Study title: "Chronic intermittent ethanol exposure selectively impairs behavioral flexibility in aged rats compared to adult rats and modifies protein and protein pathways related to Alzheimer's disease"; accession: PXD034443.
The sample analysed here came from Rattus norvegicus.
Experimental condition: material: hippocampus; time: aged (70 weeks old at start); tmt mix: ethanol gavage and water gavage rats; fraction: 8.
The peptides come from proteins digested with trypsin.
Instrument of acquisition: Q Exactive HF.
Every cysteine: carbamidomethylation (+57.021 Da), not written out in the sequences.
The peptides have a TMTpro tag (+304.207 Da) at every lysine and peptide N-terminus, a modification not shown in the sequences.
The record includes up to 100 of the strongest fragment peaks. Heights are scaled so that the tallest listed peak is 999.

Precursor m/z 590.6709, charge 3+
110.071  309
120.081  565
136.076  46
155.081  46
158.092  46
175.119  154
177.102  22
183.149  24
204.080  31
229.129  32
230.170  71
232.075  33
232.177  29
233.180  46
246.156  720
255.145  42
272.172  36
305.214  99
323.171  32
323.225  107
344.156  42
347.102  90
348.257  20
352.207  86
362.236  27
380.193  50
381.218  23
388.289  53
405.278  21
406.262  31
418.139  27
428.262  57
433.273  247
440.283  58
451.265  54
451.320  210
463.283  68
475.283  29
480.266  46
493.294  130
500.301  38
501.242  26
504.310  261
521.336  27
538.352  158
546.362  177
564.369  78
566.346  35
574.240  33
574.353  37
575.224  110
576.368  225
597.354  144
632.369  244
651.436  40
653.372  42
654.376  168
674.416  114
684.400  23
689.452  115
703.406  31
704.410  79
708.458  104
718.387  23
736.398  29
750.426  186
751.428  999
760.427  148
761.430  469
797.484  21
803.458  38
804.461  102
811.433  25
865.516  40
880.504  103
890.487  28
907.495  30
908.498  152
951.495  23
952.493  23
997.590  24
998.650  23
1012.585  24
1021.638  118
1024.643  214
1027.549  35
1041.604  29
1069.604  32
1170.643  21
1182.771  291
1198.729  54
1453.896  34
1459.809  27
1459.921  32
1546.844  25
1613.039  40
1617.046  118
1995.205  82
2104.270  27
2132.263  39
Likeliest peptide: GAAQAGFLPGPAGVPR 99%
Calculated mass: 1768.9909 Da
Error: -0.0 ppm
Bonds covered: 12 of 15
Protein match: Exocyst complex component 8 (Exoc8, O54924)
Protein positions: 124-139
Protein's organism: Rattus norvegicus
Precursor neutral mass: 1768.991 Da
Peaks accounted for: imm F 120.081 | b_3 504.310 | b_2 433.273 | b_4 632.369 | y_8 750.426 | y_1 175.119 | b_6 760.427 | tag ion 305.214 | y_4 428.262 | internal PGPAG 380.193 | y_1-NH3 158.092 | y_7 653.372 | y_2-NH3 255.145 | y_2 272.172 | internal PGPA 323.171 | b_5 703.406 | b_7 907.495 | b_1 362.236 | a_2 405.278
Looks chimeric with: QLQEM(ox)LGLSK/3 at m/z 591.01, with y_1 451.320 | y_2 538.352 | y_3 651.436 | b_3 674.416 | y_4 708.458 | b_4 803.458